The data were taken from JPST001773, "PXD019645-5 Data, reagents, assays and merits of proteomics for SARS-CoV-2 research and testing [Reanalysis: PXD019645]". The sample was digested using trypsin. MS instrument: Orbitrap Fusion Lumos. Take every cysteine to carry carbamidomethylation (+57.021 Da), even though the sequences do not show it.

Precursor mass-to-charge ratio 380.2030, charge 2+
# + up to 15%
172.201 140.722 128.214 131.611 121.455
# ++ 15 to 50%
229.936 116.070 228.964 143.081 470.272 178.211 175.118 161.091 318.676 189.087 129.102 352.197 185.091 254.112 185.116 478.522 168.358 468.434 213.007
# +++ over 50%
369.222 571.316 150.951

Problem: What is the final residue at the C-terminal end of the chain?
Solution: Arginine, written R.

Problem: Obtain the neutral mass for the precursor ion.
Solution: The value is 758.391 Da, the product of (m/z − 1.00728) and 2.

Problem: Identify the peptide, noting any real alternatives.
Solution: STTTPPR
P(correct): 95%

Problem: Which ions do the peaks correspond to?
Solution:
y1 175.118
y3 369.222
y4 470.272
y5 571.316
b2 189.087
y3-NH3 352.197
a2 161.091

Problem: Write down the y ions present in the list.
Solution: y1, y3, y4 and y5.

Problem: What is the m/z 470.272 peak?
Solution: m/z 470.272 = y4; the last 4 residues (TPPR), charge 1+.

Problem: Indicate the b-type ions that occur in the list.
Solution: b2.